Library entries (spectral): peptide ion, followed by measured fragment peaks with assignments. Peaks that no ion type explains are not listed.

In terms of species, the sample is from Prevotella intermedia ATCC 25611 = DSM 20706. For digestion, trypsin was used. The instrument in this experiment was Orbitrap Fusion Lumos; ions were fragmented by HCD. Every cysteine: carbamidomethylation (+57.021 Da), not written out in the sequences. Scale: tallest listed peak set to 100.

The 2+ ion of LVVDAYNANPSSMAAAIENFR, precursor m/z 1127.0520
120.08 2 immonium F
136.08 5 immonium Y
175.12 5 y1
185.16 11 a2
207.11 2 internal-AY-CO
213.16 14 b2
215.10 3 internal-VD
235.11 9 internal-AY
278.11 3 internal-YN
286.14 9 internal-VDA
314.17 3 internal-VVD
322.19 2 y2
349.15 5 internal-AYN
350.13 4 internal-DAY
385.21 4 internal-VVDA
419.20 2 y3-NH3
427.26 4 b4
436.23 9 y3
449.20 2 internal-VDAY
470.30 3 a5
498.29 5 b5
565.27 14 y4
661.35 2 b6
678.36 8 y5
749.39 12 y6
775.40 2 b7
820.43 10 y7
846.44 4 b8
891.47 14 y8
962.44 2 y18-H2O^2
1022.51 9 y9
1109.54 9 y10
1196.57 8 y11
1275.61 4 y12-H2O
1276.61 5 y12-H2O iso1
1293.62 100 y12
1389.64 3 y13-H2O
1390.65 3 y13-H2O iso1
1407.67 33 y13
1478.70 20 y14
1592.75 25 y15
1738.78 2 y16-NH3
1755.81 12 y16
1826.85 3 y17
1941.88 3 y18
Posterior probability: 0.99

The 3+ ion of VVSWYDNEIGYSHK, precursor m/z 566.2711
102.05 4 immonium E
110.07 5 immonium H
129.10 5 y1-H2O
130.09 3 y1-NH3
136.08 64 immonium Y
147.11 6 y1
159.09 16 immonium W
171.15 100 a2
199.14 35 b2
225.10 5 internal-SH
244.09 4 internal-NE
246.12 47 internal-SW-CO
251.10 4 internal-YS
266.16 6 y2-H2O
274.12 51 internal-SW
284.17 12 y2
286.18 4 b3
334.18 3 internal-IGY
353.19 3 y3-H2O
359.12 3 internal-DNE
371.20 17 y3
393.14 3 internal-YDN
437.18 3 internal-SWY
445.18 5 internal-GYSH
522.18 5 internal-YDNE
534.27 6 y4
573.28 5 y5-H2O
591.29 48 y5
613.28 4 y10^2
704.37 19 y6
833.42 7 y7
947.46 12 y8
948.46 14 y8 iso1
1062.48 17 y9
1225.55 18 y10
Posterior probability: 0.99

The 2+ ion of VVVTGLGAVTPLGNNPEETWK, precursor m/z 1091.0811
147.11 11 y1
171.15 37 a2
199.14 72 b2
228.13 14 internal-GLG
240.13 17 internal-VTG-H2O
258.14 22 internal-VTG
272.16 23 internal-TGL
282.18 8 internal-VVT-H2O
298.21 17 b3
299.17 9 internal-GLGA
300.19 13 internal-VVT
329.18 20 internal-TGLG
333.19 18 y2
356.15 17 internal-PEE
357.21 27 internal-VVTG
371.23 40 internal-VTGL
382.21 27 internal-PLGN
434.24 17 y3
438.27 14 b5-H2O
456.28 17 b5
457.19 13 internal-PEET
496.25 20 internal-PLGNN
541.37 8 a6
563.28 15 y4
569.37 16 b6
626.39 12 b7
669.43 11 a8
679.41 16 b8-H2O
697.43 38 b8
771.37 9 y6-H2O
789.38 100 y6
903.42 20 y7
1017.46 10 y8
1074.48 38 y9
1075.49 46 y9 iso1
1187.57 10 y10
1188.57 10 y10 iso1
1266.61 9 y11-H2O
1284.62 98 y11
1368.65 14 y12-NH3
1385.67 60 y12
1484.73 15 y13
1612.79 19 y15
Posterior probability: 0.99